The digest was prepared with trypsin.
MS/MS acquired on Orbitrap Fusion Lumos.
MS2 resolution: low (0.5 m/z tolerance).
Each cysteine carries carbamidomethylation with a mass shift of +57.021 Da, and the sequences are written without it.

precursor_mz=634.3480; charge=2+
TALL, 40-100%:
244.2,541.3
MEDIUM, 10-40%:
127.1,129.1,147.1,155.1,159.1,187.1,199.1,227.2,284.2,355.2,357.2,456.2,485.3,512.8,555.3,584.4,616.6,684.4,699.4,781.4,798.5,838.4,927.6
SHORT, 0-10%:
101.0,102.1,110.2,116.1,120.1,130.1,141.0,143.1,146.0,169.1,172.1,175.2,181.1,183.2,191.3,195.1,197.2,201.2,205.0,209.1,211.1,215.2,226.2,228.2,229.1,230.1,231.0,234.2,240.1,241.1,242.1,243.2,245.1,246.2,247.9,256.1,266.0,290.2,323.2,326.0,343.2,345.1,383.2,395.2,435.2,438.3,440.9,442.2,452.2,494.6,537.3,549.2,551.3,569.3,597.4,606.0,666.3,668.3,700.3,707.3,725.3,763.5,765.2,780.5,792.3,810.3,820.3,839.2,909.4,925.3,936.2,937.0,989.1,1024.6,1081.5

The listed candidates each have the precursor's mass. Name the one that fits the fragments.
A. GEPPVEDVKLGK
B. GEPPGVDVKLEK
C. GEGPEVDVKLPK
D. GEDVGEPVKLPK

Option C. Number of matched b and y ions: 6 for A, 9 for B, 17 for C and 14 for D.

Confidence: high, 99%
Interpreted peaks:
mz,ion
147.1,y1
244.2,y2
357.2,y3
485.3,y4
584.4,y5
699.4,y6
798.5,y7
927.6,y8
1081.5,y10
541.3,y10 2+
187.1,b2
569.3,b6
684.4,b7
456.2,b9 2+
129.1,y1-H2O
227.2,y2-NH3
780.5,y7-H2O
781.4,y7-NH3
323.2,b4-H2O
452.2,b5-H2O
551.3,b6-H2O
666.3,b7-H2O
159.1,a2
442.2,a5
226.2,y2-H2O or b3-H2O
512.8,y9 2+ or b10 2+
700.3,y6 iso1